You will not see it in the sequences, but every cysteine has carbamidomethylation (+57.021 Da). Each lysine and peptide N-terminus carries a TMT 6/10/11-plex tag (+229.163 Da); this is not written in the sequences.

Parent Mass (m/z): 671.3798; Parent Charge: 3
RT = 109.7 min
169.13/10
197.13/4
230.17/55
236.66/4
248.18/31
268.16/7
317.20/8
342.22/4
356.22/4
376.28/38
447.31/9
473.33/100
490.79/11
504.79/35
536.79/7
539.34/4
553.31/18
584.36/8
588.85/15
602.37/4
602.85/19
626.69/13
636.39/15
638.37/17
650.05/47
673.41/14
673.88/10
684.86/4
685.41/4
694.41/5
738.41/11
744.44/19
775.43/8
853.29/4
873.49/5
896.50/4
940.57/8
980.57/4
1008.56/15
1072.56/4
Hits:
#1 M[Oxidation]LREPAEPVAAEPK (near certain, 99%)
Modifications: oxidation on M1; Elemental formula: C83[13C]8H152N20[15N]2O26S; Calculated monoisotopic mass: 2011.1178 Da; Precursor error: -0.1 ppm; Explained intensity: 55%; Cleavages seen: 7 of 13; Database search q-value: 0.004; Protein: PDZ and LIM domain protein 4 (PDLIM4, P50479); Position in protein: 193-206; Residues the ladder does not order: M1-E4, P5-E7, P8-V9
Marked peaks:
169.13/10 unknown
197.13/4 unknown
230.17/55 tag ion
236.66/4 unknown
248.18/31 unknown
268.16/7 PVA internal
317.20/8 unknown
342.22/4 unknown
356.22/4 unknown
376.28/38 y1
447.31/9 unknown
473.33/100 y2
490.79/11 unknown
504.79/35 unknown
536.79/7 b7²⁺
539.34/4 unknown
553.31/18 unknown
584.36/8 y3-H2O
588.85/15 unknown
602.37/4 y3
602.85/19 unknown
626.69/13 unknown
636.39/15 unknown
638.37/17 unknown
650.05/47 prec-CH4SO³⁺
673.41/14 y4
673.88/10 unknown
684.86/4 unknown
685.41/4 unknown
694.41/5 unknown
738.41/11 unknown
744.44/19 y5
775.43/8 b4
853.29/4 unknown
873.49/5 unknown
896.50/4 unknown
940.57/8 y7
980.57/4 unknown
1008.56/15 b7-CH4SO
1072.56/4 b7

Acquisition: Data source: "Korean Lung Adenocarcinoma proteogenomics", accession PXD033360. The origin of the sample is Homo sapiens. Cleavage enzyme: trypsin. Mass spectrometer Q Exactive, fragmentation HCD.